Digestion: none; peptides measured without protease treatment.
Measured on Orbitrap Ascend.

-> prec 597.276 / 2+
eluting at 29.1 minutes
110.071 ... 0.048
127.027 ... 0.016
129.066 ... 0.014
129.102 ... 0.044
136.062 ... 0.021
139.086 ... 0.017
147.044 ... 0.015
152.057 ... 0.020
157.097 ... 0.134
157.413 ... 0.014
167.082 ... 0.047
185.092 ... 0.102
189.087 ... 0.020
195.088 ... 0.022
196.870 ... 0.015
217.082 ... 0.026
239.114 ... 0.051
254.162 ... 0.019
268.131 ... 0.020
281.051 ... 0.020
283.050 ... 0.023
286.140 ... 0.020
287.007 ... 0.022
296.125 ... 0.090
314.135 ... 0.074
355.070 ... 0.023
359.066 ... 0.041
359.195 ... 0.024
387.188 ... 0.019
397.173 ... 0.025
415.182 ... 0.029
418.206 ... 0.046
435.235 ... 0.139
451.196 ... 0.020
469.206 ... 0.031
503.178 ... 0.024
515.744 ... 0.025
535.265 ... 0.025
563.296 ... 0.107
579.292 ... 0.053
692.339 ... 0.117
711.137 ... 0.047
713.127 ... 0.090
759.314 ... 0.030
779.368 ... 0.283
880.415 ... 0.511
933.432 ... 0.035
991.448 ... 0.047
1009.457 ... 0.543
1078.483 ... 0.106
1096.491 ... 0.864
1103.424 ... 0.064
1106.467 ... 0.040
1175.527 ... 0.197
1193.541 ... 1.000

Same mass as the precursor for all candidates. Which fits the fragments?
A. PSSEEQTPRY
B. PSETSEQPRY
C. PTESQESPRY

B
Matched b and y ions stand at 5 for A, 11 for B and 5 for C.

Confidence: 99%
Peak annotations: a2 157.10, b2-H2O 167.08, b2 185.09, internal TS 189.09, internal SE 217.08, internal PR 254.16, a3 286.14, b3-H2O 296.13, b3 314.14, a4 387.19, b4-H2O 397.17, b4 415.18, y3-NH3 418.21, y3 435.24, y4 563.30, y5 692.34, b7 759.31, y6 779.37, y7 880.42, y8-H2O 991.45, y8 1009.46, y9-H2O 1078.48, y9 1096.49, p 1193.54